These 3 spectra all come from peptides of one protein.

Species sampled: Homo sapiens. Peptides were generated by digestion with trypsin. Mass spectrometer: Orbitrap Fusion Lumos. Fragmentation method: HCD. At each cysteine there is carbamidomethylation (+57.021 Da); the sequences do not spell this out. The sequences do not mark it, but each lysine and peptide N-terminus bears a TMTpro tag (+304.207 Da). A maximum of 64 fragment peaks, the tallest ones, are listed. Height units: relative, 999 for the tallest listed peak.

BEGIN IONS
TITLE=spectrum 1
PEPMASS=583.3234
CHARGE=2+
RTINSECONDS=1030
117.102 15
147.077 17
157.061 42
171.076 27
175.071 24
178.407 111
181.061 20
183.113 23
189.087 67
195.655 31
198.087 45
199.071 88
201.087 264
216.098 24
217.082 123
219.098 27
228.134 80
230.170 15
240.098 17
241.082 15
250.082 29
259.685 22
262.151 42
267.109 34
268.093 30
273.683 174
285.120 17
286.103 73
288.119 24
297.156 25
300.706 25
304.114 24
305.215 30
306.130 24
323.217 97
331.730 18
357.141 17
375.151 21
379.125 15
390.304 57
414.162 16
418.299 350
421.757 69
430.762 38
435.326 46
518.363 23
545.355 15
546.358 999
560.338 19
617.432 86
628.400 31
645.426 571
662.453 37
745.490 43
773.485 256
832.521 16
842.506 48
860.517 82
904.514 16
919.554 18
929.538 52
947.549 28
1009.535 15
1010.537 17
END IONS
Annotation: y2 +EA at 219.098; y3 +S at 306.130; b1 +I at 418.299; b2 +Q at 546.358; b3 +V at 645.426; b4 +Q at 773.485; b5 +S at 860.517; b6 +S at 947.549; y2-H2O at 201.087; y3-H2O at 288.119; y4-H2O at 375.151; b3-NH3 at 628.400; b5-H2O at 842.506; b6-H2O at 929.538; a1 at 390.304; a2 at 518.363; a3 at 617.432; a4 at 745.490; a5 at 832.521; a6 at 919.554; int. SS-CO at 147.077; int. SS-H2O at 157.061; int. SS at 175.071; int. SE-CO at 189.087; int. QS-H2O at 198.087; int. SE-H2O at 199.071; int. QS at 216.098; int. SE at 217.082; int. QV at 228.134; int. SSE-H2O at 286.103; int. SSE at 304.114; intact tag at 305.215
Best hit: IQVQSSEA (confident)

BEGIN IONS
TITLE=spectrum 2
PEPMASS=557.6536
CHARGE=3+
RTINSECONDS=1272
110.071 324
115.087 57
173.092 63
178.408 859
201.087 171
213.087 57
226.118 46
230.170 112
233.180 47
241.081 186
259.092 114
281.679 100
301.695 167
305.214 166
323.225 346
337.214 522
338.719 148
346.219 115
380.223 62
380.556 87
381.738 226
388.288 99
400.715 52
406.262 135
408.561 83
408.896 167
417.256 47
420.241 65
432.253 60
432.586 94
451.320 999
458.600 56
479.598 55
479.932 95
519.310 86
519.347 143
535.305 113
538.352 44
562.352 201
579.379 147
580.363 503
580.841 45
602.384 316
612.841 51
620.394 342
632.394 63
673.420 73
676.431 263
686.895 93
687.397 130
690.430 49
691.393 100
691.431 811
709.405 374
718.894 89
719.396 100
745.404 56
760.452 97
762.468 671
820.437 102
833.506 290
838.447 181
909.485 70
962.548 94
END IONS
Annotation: y1 +K at 451.320; y2 +E at 580.363; y3 +E at 709.405; y4 +E at 838.447; y5 +A at 909.485; b1 +T at 406.262; b2 +L at 519.347; b3 +T at 620.394; b4 +A at 691.431; b5 +A at 762.468; b6 +A at 833.506; b7 +E at 962.548; y2-H2O at 562.352; y2-H2O(2+) at 281.679; y3-H2O at 691.393; y4-H2O at 820.437; b3-H2O at 602.384; b4-H2O at 673.420; int. TA at 173.092; int. AE at 201.087; int. EE-H2O at 241.081; int. EE at 259.092; intact tag at 305.214
Best hit: TLTAAAEEEK (confident)

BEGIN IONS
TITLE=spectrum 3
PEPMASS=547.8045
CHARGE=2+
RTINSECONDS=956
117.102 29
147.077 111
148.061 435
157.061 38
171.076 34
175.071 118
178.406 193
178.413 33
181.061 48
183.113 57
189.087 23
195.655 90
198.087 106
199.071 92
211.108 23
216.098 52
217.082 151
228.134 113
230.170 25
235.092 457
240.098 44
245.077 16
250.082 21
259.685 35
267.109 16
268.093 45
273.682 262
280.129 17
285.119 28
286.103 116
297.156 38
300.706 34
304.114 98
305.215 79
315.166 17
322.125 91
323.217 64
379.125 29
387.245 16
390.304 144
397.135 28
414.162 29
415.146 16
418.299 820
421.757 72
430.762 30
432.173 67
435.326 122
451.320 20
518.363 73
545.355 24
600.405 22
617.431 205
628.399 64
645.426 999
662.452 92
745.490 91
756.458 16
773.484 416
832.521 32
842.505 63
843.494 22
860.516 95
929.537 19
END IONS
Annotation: y1 +E at 148.061; y2 +S at 235.092; y3 +S at 322.125; b1 +I at 418.299; b3 +QV at 645.426; b4 +Q at 773.484; b5 +S at 860.516; y2-H2O at 217.082; y3-H2O at 304.114; y4-H2O at 432.173; b3-NH3 at 628.399; b4-NH3 at 756.458; b5-H2O at 842.505; b5-NH3 at 843.494; b6-H2O at 929.537; a1 at 390.304; a2 at 518.363; a3 at 617.431; a4 at 745.490; a5 at 832.521; int. SS-CO at 147.077; int. SS-H2O at 157.061; int. SS at 175.071; int. QS-H2O at 198.087; int. QS at 216.098; int. QV at 228.134; int. VQS-H2O at 297.156; int. VQS at 315.166; intact tag at 305.215
Best hit: IQVQSSE (confident)

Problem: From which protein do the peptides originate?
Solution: A-kinase anchor protein 12 (AKAP12, Q02952).